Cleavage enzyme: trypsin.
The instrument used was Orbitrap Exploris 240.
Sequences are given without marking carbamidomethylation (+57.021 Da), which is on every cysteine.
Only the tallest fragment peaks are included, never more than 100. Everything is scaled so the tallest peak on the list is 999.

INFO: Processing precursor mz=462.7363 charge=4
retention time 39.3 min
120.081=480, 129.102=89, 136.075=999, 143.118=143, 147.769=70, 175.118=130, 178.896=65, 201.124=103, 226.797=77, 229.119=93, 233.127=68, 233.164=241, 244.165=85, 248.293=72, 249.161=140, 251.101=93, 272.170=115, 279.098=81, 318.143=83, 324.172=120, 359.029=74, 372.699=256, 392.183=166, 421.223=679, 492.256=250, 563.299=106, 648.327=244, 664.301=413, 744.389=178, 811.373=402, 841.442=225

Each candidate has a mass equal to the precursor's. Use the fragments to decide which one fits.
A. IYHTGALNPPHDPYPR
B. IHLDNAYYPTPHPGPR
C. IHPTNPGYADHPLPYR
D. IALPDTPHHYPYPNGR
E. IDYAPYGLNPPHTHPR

E. Matches among the b and y ions: 2 for A, 3 for B, 2 for C, 1 for D and 10 for E.

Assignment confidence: 0.99
Marked peaks:
imm. Y	136.075
y7++	421.223
y6++	372.699
y7	841.442
y6	744.389
b3	392.183
y1	175.118
y5++	324.172
y2	272.170
y10++	563.299
a2	201.124
internal-DY-CO	251.101
b2	229.119
internal-PYG	318.143
internal-DY	279.098